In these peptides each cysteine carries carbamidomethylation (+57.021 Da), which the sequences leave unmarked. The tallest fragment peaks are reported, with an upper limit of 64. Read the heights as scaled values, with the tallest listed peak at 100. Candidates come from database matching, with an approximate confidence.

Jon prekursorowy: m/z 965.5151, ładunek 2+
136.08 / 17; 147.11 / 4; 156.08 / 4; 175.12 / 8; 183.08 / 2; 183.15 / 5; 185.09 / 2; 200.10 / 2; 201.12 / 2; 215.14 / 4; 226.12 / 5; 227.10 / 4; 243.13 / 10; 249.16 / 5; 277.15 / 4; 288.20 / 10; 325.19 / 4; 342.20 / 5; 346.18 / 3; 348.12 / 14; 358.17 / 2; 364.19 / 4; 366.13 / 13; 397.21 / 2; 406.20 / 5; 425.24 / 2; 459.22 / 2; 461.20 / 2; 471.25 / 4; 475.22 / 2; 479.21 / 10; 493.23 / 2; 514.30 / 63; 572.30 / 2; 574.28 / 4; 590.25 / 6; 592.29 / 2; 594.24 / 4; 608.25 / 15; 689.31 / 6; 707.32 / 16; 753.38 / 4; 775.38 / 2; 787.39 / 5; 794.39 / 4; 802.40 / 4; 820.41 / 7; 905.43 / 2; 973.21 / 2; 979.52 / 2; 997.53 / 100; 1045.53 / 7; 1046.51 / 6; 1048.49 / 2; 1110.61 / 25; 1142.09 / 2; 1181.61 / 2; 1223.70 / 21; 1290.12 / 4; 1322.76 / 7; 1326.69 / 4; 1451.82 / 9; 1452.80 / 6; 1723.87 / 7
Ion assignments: y1 +R 175.12, y2 +L 288.20, y4 +PE 514.30, y7 +GTD 787.39, y9 +PL 997.53, y10 +L 1110.61, y11 +L 1223.70, y12 +V 1322.76, y13 +E 1451.82, b3 +DSY 366.13, b4 +I 479.21, b5 +E 608.25, b6 +V 707.32, b7 +L 820.41, y9-H2O 979.52, b3-H2O 348.12, b4-H2O 461.20, b5-H2O 590.25, b6-H2O 689.31, b7-H2O 802.40, int. IE-CO 215.14, int. PE 227.10, int. IE 243.13, int. YI-CO 249.16, int. YI 277.15, int. IEV 342.20, int. SYI-H2O 346.18, int. SYI 364.19, int. YIE 406.20, int. SYIE 493.23, Imm-Y 136.08
Interpretation: DSYIEVLLPLGTDPELR 99%
Modified residues: none | Calculated monoisotopic mass: 1929.0095 Da | Error: +3.2 ppm | Share of listed intensity explained: 78% | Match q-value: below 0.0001

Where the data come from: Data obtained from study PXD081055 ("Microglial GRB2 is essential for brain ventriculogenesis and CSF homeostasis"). The sample analysed here came from Mus musculus. Sample details: material: whole brain; genotype: microglia-specific Grb2 knockout (Cx3cr1-Cre Grb2 fl/fl); health: hydrocephalus. Proteolysis: trypsin. Fragmentation by HCD; spectra measured on Q Exactive Plus.